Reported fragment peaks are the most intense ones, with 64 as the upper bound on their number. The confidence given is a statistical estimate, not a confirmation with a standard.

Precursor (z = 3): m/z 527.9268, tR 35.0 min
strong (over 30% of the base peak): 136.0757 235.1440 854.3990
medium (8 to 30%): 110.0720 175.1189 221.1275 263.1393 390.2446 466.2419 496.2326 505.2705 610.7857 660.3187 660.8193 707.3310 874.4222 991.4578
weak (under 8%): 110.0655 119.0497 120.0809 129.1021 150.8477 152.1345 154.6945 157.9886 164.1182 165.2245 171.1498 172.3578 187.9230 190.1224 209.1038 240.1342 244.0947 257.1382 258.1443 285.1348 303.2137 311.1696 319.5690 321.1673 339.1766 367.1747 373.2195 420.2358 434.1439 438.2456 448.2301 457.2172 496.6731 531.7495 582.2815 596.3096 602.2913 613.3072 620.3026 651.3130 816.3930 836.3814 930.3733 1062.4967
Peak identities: 110.0720 = immonium H, 120.0809 = immonium F, 136.0757 = immonium Y, 175.1189 = y1, 209.1038 = internal AH, 235.1440 = a2, 240.1342 = internal VGT-18, 257.1382 = internal HF-28, 258.1443 = internal VGT, 263.1393 = b2, 285.1348 = internal HF, 303.2137 = y2, 367.1747 = internal GTAH, 373.2195 = y3-17, 390.2446 = y3, 457.2172 = internal TAHF, 496.2326 = y8(2+), 505.2705 = y4, 531.7495 = y9(2+), 582.2815 = y10(2+), 602.2913 = y5-18, 610.7857 = y11(2+), 620.3026 = y5, 651.3130 = y12-18(2+), 660.3187 = y12(2+), 660.8193 = y12(2+) 13C, 707.3310 = y6, 836.3814 = y7-18, 854.3990 = y7, 991.4578 = y8, 1062.4967 = y9
ID: YVVGTAHFSDDSKR - 99%
Chemical formula: C69H104N20O23; Calculated mass: 1580.7583 Da; Explained intensity: 85%; Residues the ladder does not order: Y1-V2

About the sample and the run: The analysed material came from Homo sapiens. Ion dissociation was performed by HCD.